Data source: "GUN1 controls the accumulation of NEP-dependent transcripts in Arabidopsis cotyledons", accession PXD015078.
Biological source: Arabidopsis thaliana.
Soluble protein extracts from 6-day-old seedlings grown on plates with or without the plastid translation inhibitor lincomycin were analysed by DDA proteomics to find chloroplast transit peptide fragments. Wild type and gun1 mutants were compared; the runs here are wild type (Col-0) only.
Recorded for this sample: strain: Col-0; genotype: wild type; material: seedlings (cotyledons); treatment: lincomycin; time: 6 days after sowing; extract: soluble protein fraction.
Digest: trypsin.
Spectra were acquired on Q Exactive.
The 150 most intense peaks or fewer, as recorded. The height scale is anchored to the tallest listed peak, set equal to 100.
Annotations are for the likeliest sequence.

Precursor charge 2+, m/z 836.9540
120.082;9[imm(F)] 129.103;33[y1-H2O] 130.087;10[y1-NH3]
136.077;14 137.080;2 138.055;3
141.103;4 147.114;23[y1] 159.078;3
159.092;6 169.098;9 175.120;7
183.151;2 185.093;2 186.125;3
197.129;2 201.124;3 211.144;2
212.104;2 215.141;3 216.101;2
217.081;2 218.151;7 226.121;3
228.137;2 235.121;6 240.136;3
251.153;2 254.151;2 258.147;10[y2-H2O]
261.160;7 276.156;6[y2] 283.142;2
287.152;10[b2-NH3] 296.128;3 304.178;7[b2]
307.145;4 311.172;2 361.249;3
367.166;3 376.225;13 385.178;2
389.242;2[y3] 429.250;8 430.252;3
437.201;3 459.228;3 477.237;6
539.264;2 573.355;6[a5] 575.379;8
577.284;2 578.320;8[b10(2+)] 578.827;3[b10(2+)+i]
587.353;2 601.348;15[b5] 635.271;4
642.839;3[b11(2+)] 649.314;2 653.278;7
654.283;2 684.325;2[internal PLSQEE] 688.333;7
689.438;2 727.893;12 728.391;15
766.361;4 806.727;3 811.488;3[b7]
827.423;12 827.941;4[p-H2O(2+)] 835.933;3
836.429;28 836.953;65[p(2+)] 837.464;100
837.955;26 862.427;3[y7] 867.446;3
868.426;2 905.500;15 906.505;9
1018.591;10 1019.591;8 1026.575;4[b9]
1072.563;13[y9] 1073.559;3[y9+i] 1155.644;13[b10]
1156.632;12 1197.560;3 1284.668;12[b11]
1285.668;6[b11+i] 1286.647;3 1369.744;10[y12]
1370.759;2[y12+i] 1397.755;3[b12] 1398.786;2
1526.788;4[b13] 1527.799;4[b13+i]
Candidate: FRPSIPLSQEELEK
Confidence: near certain
Modifications: none | Formula: C75H121N19O24 | Monoisotopic mass: 1671.8832 Da | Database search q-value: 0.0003 | Residues the ladder does not order: F1-R2, P3-I5, P6-L7, S8-Q9